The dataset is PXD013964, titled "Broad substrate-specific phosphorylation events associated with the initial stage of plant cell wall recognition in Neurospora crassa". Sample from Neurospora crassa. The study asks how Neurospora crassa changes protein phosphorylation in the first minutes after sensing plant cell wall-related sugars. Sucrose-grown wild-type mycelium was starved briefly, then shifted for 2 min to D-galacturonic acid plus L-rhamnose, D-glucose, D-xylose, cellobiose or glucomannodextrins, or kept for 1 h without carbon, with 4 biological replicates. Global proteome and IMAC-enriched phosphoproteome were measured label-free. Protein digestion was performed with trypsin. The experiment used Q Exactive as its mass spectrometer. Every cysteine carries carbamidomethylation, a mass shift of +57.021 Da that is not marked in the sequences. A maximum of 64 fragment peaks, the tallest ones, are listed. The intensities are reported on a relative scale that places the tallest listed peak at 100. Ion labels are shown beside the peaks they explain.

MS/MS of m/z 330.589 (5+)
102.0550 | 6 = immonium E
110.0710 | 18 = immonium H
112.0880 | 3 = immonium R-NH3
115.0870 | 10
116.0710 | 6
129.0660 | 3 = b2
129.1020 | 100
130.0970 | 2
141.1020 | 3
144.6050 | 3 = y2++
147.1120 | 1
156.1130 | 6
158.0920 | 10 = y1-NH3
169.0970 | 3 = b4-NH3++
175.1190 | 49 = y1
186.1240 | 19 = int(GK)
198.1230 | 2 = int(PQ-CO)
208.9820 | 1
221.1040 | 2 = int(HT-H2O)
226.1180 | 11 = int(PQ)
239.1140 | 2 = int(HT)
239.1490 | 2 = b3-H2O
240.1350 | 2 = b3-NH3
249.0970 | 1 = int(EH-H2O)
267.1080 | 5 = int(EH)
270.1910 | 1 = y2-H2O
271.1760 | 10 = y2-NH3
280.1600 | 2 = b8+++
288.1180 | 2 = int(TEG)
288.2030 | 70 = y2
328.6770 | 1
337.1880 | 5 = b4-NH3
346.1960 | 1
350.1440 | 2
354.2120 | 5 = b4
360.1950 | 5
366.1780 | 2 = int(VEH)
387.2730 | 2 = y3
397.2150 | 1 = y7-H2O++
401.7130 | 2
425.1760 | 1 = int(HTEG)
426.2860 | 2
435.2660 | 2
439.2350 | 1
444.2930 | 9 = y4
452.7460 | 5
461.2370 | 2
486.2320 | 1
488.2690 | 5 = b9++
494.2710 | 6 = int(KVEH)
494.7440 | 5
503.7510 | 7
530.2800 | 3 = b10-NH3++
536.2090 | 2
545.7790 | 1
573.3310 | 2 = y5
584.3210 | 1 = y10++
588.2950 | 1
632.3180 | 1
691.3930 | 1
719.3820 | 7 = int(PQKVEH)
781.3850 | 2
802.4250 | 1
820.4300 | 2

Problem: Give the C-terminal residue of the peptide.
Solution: Arginine, symbol R.

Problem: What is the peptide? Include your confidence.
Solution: AGKPQKVEHTEGVLR
Est. probability: 99%

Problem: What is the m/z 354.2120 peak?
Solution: It is b4 at m/z 354.2120: the first 4 residues (AGKP), charge 1+.

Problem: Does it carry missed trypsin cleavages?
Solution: Total missed: 1 (after K6).

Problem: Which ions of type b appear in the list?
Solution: b2, b4, b8 and b9.

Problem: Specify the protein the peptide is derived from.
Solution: ATP citrate synthase (NCU06783, V5IN52), residues 108 to 122.